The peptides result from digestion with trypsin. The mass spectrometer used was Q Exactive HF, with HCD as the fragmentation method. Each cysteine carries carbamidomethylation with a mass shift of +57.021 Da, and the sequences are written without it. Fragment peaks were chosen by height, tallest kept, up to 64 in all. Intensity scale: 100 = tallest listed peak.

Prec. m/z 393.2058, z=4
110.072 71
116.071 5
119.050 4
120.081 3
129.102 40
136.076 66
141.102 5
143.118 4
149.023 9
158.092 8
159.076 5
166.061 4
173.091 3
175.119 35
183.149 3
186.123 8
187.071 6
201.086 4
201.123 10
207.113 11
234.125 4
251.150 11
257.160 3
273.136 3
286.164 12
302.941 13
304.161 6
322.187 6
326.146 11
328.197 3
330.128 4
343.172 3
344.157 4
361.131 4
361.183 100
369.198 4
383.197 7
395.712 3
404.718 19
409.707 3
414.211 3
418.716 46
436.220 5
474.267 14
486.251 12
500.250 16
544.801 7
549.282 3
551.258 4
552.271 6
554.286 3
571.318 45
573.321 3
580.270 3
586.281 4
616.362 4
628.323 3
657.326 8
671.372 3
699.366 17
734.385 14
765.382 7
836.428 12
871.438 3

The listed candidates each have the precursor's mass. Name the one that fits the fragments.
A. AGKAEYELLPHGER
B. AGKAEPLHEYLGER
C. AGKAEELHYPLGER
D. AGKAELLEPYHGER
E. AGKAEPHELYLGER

C - AGKAEELHYPLGER. b and y ions matched to peaks: 6 for A, 8 for B, 17 for C, 6 for D and 8 for E.

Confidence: 99%
Assigned peaks:
| m/z | ion |
|---|---|
| 110.072 | H immonium |
| 120.081 | b3-H2O++ |
| 136.076 | Y immonium |
| 158.092 | y1-NH3 |
| 159.076 | internal GE-CO |
| 173.091 | internal AE-CO |
| 175.119 | y1 |
| 186.123 | internal GK |
| 187.071 | internal GE |
| 201.086 | internal AE |
| 251.150 | internal LH |
| 257.160 | b3 |
| 286.164 | y5++ |
| 304.161 | y2 |
| 328.197 | b4 |
| 330.128 | internal AEE |
| 343.172 | y3-H2O |
| 344.157 | y3-NH3 |
| 361.183 | y3 |
| 409.707 | b8-H2O++ |
| 414.211 | internal LHY |
| 418.716 | b8++ |
| 436.220 | y7++ |
| 474.267 | y4 |
| 500.250 | b9++ |
| 554.286 | y5-NH3 |
| 571.318 | y5 |
| 586.281 | b6 |
| 657.326 | y11++ |
| 671.372 | a7 |
| 699.366 | b7 |
| 734.385 | y6 |
| 836.428 | b8 |
| 871.438 | y7 |